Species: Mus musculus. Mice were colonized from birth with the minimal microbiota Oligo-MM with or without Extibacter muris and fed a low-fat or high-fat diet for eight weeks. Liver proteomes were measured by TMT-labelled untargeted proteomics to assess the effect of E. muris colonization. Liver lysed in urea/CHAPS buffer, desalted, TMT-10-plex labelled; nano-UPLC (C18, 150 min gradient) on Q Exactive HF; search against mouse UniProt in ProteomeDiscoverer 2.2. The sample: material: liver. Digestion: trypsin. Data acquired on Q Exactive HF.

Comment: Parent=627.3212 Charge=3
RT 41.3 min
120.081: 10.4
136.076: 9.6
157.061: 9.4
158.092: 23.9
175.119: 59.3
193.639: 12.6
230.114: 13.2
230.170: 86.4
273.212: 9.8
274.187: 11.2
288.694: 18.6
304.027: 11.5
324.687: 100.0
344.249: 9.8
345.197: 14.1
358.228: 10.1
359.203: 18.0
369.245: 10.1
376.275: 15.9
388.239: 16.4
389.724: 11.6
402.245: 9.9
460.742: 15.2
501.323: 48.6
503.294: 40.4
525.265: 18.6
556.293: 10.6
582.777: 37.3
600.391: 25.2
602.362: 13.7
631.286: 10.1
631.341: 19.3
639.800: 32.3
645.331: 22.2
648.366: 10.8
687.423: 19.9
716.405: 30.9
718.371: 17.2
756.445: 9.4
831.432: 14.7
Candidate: [+229.1629]-RFN[+0.9840]SANEDNVTQVR
ID confidence: 0.95
Competing matches: none
Mods: a TMT 6/10/11-plex tag on the N-terminus and deamidation on N3
Theoretical neutral mass: 1878.9387 Da
Precursor error: +1.6 ppm
Explained intensity: 66%
Bonds covered: 10 of 13
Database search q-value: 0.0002
Protein match: Catalase (Cat, P24270)
Precursor neutral mass: 1878.942 Da
Annotation:
120.081: 10.4 <immonium F>
136.076: 9.6 <?>
157.061: 9.4 <?>
158.092: 23.9 <y1-NH3>
175.119: 59.3 <y1>
193.639: 12.6 <b1^2+>
230.114: 13.2 <internal TQ>
230.170: 86.4 <cleaved tag>
273.212: 9.8 <?>
274.187: 11.2 <y2>
288.694: 18.6 <?>
304.027: 11.5 <?>
324.687: 100.0 <b3^2+>
344.249: 9.8 <?>
345.197: 14.1 <?>
358.228: 10.1 <?>
359.203: 18.0 <?>
369.245: 10.1 <?>
376.275: 15.9 <?>
388.239: 16.4 <?>
389.724: 11.6 <?>
402.245: 9.9 <y3>
460.742: 15.2 <b6^2+>
501.323: 48.6 <?>
503.294: 40.4 <y4>
525.265: 18.6 <b7^2+>
556.293: 10.6 <?>
582.777: 37.3 <b8^2+>
600.391: 25.2 <?>
602.362: 13.7 <y5>
631.286: 10.1 <b9-NH3^2+>
631.341: 19.3 <b3-NH3>
639.800: 32.3 <b9^2+>
645.331: 22.2 <?>
648.366: 10.8 <b3>
687.423: 19.9 <?>
716.405: 30.9 <y6>
718.371: 17.2 <b4-NH3>
756.445: 9.4 <?>
831.432: 14.7 <y7>